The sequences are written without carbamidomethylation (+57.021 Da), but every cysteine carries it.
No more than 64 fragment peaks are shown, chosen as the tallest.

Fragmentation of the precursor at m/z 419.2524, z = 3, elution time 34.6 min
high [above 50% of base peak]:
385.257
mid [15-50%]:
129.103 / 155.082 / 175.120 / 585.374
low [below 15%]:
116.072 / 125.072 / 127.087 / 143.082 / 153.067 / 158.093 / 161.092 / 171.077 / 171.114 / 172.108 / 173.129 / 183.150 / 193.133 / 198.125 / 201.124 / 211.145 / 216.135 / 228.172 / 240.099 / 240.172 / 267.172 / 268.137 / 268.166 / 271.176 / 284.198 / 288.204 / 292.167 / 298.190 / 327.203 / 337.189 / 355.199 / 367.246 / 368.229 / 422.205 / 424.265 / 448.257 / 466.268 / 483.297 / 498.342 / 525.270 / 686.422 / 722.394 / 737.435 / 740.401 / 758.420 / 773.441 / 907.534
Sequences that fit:
* SKPGLSTSIPLR, firm, 98%
PTMs: none; Mass error: +4.6 ppm; Matched intensity: 73%; Bond coverage: 8 of 11; Protein's organism: Homo sapiens; Precursor neutral mass: 1254.735 Da
Interpreted peaks: PG-CO internal = 127.087, PG internal = 155.082, y1-NH3 = 158.093, GL internal = 171.114, LS-CO internal = 173.129, y1 = 175.120, IP-CO internal = 183.150, y3(2+) = 193.133, b2-H2O = 198.125, LS internal = 201.124, IP internal = 211.145, b2 = 216.135, PGL internal = 268.166, y2-NH3 = 271.176, y2 = 288.204, PGLS internal = 355.199, y3-H2O = 367.246, y3-NH3 = 368.229, y3 = 385.257, b5-NH3 = 466.268, b5 = 483.297, y4 = 498.342, y5 = 585.374, y6 = 686.422, b8-H2O = 740.401

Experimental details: The sample comes from Homo sapiens. The peptides come from proteins digested with trypsin. Ions fragmented via HCD.